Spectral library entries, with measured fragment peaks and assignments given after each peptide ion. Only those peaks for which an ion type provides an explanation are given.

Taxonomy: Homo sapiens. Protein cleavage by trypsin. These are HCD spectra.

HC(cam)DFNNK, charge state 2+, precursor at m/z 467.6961
```
(110.072 | 100) <imm(H)>
(129.102 | 48) <y(1)-18>
(84.081 | 38) <imm(K-17)>
(298.097 | 24) <b(2)>
(147.113 | 16) <y(1)>
(413.124 | 15) <b(3)>
(130.086 | 15) <y(1)-17>
(87.056 | 10) <imm(N)>
(560.193 | 10) <b(4)>
(674.234 | 8) <b(5)>
(244.129 | 8) <y(2)-17>
(797.325 | 8) <y(6)>
(261.156 | 8) <y(2)>
(120.081 | 7) <imm(F)>
(276.065 | 7) <internal C(cam)D>
(522.268 | 6) <y(4)>
(88.040 | 6) <imm(D)>
(395.113 | 5) <b(3)-18>
(532.198 | 5) <a(4)>
(375.197 | 4) <y(3)>
(459.186 | 4) <precursor-17^2>
(423.135 | 3) <internal C(cam)DF>
(637.290 | 2) <y(5)>
(780.299 | 2) <y(6)-17>
(270.102 | 2) <a(2)>
(101.107 | 2) <imm(K)>
(458.690 | 1) <precursor-18^2>
(262.118 | 1) <internal FN>
```
Assignment confidence: 99%